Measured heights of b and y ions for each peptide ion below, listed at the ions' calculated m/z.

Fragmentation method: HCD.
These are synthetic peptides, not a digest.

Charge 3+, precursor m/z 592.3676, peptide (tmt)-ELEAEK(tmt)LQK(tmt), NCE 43
359.213 100 b1
376.276 93 y1
472.297 32 b2
487.842 11 y4²⁺
504.334 44 y2
552.363 7 y5²⁺
579.842 17 b6²⁺
587.882 11 y6²⁺
601.339 57 b3
617.418 32 y3
652.403 7 y7²⁺
672.377 21 b4
700.414 9 b8²⁺
708.945 12 y8²⁺
801.419 29 b5

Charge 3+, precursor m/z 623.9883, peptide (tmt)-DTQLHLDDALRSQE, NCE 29
345.197 5 b1
412.727 100 b5²⁺
469.269 20 b6²⁺
519.252 5 y4
526.782 25 b7²⁺
574.303 40 b3
584.296 25 b8²⁺
592.289 25 y10²⁺
619.814 15 b9²⁺
632.336 5 y5
687.387 65 b4
703.373 15 y6
818.400 15 y7
933.427 35 y8
1046.511 30 y9

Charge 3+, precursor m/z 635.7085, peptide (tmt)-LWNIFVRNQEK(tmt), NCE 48
343.254 84 b1
376.276 53 y1
505.318 20 y2
529.334 30 b2
633.377 12 y3
643.377 100 b3
688.896 3 y9²⁺
747.420 14 y4
756.461 35 b4
781.936 6 y10²⁺
903.521 13 y5
1002.597 5 b6
1149.658 2 y7

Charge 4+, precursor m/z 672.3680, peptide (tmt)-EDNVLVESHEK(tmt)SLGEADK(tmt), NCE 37
246.155 1 y2²⁺
359.213 5 b1
376.276 60 y1
474.240 16 b2
491.303 11 y2
524.631 8 y10³⁺
553.642 6 y11³⁺
562.340 21 y3
580.317 10 b11³⁺
588.283 72 b3
609.328 10 b12³⁺
629.679 3 y13³⁺
647.023 5 b13³⁺
653.393 32 y8²⁺
666.030 10 b14³⁺
667.374 8 y14³⁺
687.351 100 b4
691.382 15 y4
700.396 3 y15³⁺
709.044 5 b15³⁺
717.914 39 y9²⁺
738.411 3 y16³⁺
748.404 48 y5
786.443 30 y10²⁺
800.435 71 b5
829.959 34 y11²⁺
861.488 13 y6
894.481 41 y12²⁺
899.504 23 b6
944.015 26 y13²⁺
948.520 20 y7
1000.557 8 y14²⁺
1028.546 19 b7
1098.581 3 b16²⁺
1115.578 12 b8

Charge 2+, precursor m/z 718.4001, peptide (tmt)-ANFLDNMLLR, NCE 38
175.119 85 y1
288.203 9 y2
301.207 34 b1
401.287 8 y3
415.250 28 b2
532.328 8 y4
562.319 36 b3
646.370 100 y5
675.403 21 b4
761.397 9 y6
790.430 72 b5
874.482 9 y7
904.473 49 b6
1021.550 8 y8
1035.513 23 b7
1135.593 11 y9
1148.597 9 b8
1261.681 8 b9

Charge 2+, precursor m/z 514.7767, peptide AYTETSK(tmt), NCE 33
235.108 32 b2
336.155 15 b3
347.203 1 y4²⁺
376.276 22 y1
397.727 3 y5²⁺
463.308 58 y2
465.198 2 b4
564.355 100 y3
693.398 36 y4
794.446 41 y5

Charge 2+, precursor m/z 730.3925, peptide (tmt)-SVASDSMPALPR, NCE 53
175.119 58 y1
272.172 46 y2
317.202 100 b1
385.256 5 y3
416.271 49 b2
456.293 2 y4
487.308 36 b3
553.346 8 y5
574.340 17 b4
684.386 2 y6
689.367 94 b5
771.418 11 y7
776.399 48 b6
907.439 5 b7

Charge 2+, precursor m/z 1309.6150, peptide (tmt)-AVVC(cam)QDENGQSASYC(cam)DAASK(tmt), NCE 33
301.207 41 b1
376.276 43 y1
400.276 75 b2
463.308 53 y2
499.344 58 b3
534.345 33 y3
605.382 100 y4
659.375 30 b4
720.409 17 y5
787.433 25 b5
880.440 36 y6
902.460 63 b6
1031.503 26 b7
1043.503 19 y7
1130.535 31 y8
1145.546 19 b8
1201.572 13 y9
1202.567 16 b9
1288.604 30 y10
1330.626 16 b10
1417.658 8 b11
1473.684 8 y12
1488.695 8 b12
1716.770 6 y14

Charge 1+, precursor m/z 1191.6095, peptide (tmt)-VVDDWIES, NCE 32
329.239 24 b1
428.307 14 b2
543.334 29 b3
658.361 100 b4
844.440 49 b5
957.524 27 b6
1086.567 20 b7

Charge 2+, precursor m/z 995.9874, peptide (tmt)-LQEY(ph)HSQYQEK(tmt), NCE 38
343.254 67 b1
376.276 100 y1
471.313 52 b2
505.318 37 y2
574.799 10 y7²⁺
600.355 60 b3
633.377 35 y3
796.440 47 y4
843.385 33 b4
924.499 24 y5
980.444 27 b5
1011.531 49 y6
1067.476 12 b6
1148.590 34 y7
1195.535 16 b7
1358.598 12 b8
1391.619 12 y8
1615.699 15 b10